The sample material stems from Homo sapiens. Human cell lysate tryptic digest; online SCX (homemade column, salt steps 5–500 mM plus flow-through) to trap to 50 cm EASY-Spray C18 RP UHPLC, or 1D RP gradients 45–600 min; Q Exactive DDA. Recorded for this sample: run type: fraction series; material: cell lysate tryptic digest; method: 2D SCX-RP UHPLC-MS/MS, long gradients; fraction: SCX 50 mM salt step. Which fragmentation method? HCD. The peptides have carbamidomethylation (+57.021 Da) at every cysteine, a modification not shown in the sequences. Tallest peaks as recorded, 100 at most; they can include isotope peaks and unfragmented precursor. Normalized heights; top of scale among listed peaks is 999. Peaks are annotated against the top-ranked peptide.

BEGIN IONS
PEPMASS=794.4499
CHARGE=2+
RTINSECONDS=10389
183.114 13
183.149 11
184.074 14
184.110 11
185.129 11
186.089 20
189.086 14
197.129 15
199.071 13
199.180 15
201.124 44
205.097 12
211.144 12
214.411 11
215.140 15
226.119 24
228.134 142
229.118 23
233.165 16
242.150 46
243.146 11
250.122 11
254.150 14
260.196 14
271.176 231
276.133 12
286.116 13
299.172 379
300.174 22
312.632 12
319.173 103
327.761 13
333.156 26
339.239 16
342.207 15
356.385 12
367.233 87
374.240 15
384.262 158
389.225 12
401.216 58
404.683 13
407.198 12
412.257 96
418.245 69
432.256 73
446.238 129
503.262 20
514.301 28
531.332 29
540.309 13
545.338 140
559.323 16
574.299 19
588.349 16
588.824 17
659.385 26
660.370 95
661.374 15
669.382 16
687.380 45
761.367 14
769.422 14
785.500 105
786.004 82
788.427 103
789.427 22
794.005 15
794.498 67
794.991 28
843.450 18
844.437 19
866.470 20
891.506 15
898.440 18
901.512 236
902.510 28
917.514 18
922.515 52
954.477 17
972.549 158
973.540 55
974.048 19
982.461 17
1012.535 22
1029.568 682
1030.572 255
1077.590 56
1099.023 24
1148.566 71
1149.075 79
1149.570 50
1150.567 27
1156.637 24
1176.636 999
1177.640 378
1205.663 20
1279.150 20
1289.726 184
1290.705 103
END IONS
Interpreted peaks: y3 319.173; y4 432.256; y5 545.338; y6 660.370; y7 788.427; y8 901.512; y9 972.549; y10 1029.568; y11 1176.636; y11^2 588.824; y12 1289.726; b3 228.134; b4 299.172; b5 412.257; b6 559.323; b8 687.380; b12 1156.637; y10-NH3 1012.535; b8-H2O 669.382; a4 271.176; a5 384.262; a6 531.332; a8 659.385; int(AI) 185.129; int(GGA) 186.089; int(DI-CO) 201.124; int(FG) 205.097; int(DI) 229.118; int(LQ) 242.150; int(FGA) 276.133; b4 M+1 300.174; y6 M+1 661.374; y7 M+1 789.427; y8 M+1 902.510; y10 M+1 1030.572; y11 M+1 1177.640
Top hit: LGGAIFGALQDILGSR
Estimated confidence: 0.99
Molecular formula: C71H118N20O21
Calculated mass: 1586.8780 Da
Share of listed intensity explained: 72%
Source protein: Actin-related protein 10 (ACTR10, Q9NZ32)
Position in protein: 356-371
Protein's organism: Homo sapiens
Observed mass: 1586.885 Da
Order not shown by the fragments: L1-G3, G14-R16